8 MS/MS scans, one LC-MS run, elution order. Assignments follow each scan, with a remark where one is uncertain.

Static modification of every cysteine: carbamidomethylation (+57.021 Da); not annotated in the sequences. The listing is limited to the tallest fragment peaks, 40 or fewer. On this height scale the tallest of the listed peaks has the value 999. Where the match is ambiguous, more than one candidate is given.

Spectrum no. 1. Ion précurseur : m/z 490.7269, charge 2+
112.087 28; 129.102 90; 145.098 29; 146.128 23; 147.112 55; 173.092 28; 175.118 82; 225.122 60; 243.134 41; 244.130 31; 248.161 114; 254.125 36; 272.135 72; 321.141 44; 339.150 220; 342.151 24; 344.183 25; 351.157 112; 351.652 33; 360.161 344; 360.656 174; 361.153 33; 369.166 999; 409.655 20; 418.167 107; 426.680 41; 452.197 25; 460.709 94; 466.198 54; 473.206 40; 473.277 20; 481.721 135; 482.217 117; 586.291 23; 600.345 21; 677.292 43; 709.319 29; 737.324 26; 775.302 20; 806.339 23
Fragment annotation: y1 +R at 175.118 | y4 +LAN at 473.277 | y6 +PE(ca) at 737.324 | y6++ at 369.166 | y7++ +D at 426.680 | b2 +KD at 244.130 | b7 at 806.339 | y2-NH3 at 272.135 | y6-H2O++ at 360.161 | y6-NH3++ at 360.656 | y7-NH3++ at 418.167 | precursor-H2O++ at 481.721 | precursor-NH3++ at 482.217 | imm R-NH3 at 112.087
Top candidate: KDPELANR and a calcium ion in place of two protons (+37.947 Da), position not fixed by the fragments, very likely, 90%

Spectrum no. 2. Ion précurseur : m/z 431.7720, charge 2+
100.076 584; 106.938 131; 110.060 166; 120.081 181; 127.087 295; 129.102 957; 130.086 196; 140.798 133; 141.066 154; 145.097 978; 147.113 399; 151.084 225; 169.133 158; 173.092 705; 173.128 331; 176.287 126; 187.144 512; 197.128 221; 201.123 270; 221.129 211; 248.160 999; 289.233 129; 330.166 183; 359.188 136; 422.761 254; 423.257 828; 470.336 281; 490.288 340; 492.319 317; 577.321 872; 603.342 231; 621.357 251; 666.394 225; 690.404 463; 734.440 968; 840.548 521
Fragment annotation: y1 +K at 147.113 | y4 +PLI at 470.336 | y5 +E(na) at 621.357 | y6 +L at 734.440 | b5 at 603.342 | y1-H2O at 129.102 | y1-NH3 at 130.086 | precursor-H2O++ at 422.761 | precursor-NH3++ at 423.257
Top candidate: KLEPLIK + a sodium ion in place of a proton (+21.982 Da) (site open), very likely, 90%

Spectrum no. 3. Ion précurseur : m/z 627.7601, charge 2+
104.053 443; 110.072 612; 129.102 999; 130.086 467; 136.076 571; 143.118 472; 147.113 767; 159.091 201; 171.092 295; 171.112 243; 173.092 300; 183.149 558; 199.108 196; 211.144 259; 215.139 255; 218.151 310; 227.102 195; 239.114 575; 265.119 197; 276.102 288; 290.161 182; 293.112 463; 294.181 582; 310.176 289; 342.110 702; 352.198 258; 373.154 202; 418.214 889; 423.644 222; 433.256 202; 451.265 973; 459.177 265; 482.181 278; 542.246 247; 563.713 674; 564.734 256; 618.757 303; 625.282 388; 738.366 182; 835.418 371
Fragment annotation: y1 +K at 147.113 | y2 +Y at 310.176 | y1-H2O at 129.102 | y1-NH3 at 130.086 | precursor-H2O++ at 618.757 | imm Y at 136.076
Top candidate: ACGAGLDYVYK with a calcium ion in place of two protons (+37.947 Da) (unlocalised), toss-up, 40%; else other, toss-up, 60%

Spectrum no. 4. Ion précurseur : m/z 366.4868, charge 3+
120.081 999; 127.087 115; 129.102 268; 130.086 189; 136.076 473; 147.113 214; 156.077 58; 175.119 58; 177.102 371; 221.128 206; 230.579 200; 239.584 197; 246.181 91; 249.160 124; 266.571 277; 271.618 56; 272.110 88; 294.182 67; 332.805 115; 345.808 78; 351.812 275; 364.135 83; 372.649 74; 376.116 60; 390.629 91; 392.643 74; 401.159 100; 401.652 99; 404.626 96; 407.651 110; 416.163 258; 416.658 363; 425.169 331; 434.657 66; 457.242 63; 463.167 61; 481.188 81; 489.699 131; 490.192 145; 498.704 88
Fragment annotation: y1 +K at 147.113 | y2 +V at 246.181 | y7++ at 425.169 | y8++ +F at 498.704 | y8+++ at 332.805 | y1-H2O at 129.102 | y1-NH3 at 130.086 | y6-H2O++ at 372.649 | y7-H2O++ at 416.163 | y7-NH3++ at 416.658 | y8-H2O++ at 489.699 | y8-NH3++ at 490.192 | a2 at 221.128 | imm F at 120.081
Top candidate: TFSSDFEVK plus a calcium ion in place of two protons (+37.947 Da), site not determined, very likely, 90%

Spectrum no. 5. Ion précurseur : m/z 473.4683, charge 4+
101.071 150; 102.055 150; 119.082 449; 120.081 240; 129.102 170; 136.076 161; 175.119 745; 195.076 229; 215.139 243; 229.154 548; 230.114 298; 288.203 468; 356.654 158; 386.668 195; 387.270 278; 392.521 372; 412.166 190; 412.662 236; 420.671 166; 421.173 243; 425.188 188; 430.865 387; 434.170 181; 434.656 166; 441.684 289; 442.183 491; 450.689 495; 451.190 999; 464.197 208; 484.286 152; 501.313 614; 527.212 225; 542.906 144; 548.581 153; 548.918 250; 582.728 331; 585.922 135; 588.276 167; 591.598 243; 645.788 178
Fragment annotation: y1 +R at 175.119 | y2 +L at 288.203 | y3 +V at 387.270 | y4 +N at 501.313 | y11++ at 645.788 | b2 +TQ at 230.114 | y4-NH3 at 484.286 | imm Q at 101.071 | imm E at 102.055
Top candidate: TQELEDNAPQPENVLR + a calcium ion in place of two protons (+37.947 Da) (site open), toss-up, 40%; else other, toss-up, 60%

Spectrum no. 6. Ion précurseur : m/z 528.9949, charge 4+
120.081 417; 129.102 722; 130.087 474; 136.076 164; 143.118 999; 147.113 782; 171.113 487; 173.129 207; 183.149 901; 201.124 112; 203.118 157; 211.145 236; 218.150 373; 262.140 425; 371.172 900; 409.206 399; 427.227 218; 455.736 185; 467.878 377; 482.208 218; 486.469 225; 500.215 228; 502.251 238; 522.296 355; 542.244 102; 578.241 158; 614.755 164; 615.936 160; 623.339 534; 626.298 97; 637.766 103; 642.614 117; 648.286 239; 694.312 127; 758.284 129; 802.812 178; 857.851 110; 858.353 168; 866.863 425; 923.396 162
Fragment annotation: y1 +K at 147.113 | y2 +A at 218.150 | y16++ at 866.863 | y16+++ at 578.241 | y17++ +L at 923.396 | y17+++ at 615.936 | y18+++ +P at 648.286 | y18++++ at 486.469 | b2 +VA at 171.113 | y1-H2O at 129.102 | y1-NH3 at 130.087 | y2-NH3 at 201.124 | y16-H2O++ at 857.851 | y16-NH3++ at 858.353 | a2 at 143.118 | imm F at 120.081
Top candidate: VAPLSEDFKGQMGPAAEEAK, carrying a calcium ion in place of two protons (+37.947 Da) at an undetermined site, toss-up, 40%; else other, toss-up, 60%

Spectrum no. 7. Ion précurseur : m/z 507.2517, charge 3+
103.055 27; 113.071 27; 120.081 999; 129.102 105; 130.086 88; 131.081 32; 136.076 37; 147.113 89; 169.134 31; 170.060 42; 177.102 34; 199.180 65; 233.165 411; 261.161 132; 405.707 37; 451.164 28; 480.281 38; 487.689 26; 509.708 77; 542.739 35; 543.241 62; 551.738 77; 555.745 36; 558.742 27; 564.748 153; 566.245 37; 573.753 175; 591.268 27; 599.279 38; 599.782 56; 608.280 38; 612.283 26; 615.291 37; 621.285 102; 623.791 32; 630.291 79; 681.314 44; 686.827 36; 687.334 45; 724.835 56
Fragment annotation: y1 +K at 147.113 | y4 +SFV at 480.281 | y10++ at 573.753 | y11++ +I at 630.291 | b2 +FI at 261.161 | y1-H2O at 129.102 | y1-NH3 at 130.086 | y10-H2O++ at 564.748 | y11-H2O++ at 621.285 | a2 at 233.165 | imm F at 120.081
Top candidate: FIIPVETSDSFVK with a potassium ion in place of a proton (+37.956 Da) (unlocalised), toss-up, 40%; else other, toss-up, 60%

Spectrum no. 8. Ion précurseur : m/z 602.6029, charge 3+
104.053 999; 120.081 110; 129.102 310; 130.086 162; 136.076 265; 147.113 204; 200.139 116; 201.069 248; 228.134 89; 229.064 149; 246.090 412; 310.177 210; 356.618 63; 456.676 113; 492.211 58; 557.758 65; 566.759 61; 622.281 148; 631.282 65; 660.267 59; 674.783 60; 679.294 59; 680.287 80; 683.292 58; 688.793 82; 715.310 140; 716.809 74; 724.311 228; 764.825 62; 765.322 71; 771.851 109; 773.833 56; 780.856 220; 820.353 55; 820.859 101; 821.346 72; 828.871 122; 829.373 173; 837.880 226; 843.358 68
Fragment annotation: no assignments
Top candidate: no peptide assigned

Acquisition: organism=Salmo salar. Sample conditions: material: blood serum. Protein digestion was performed with trypsin. Mass spectrometer: Q Exactive. Fragmentation method: HCD.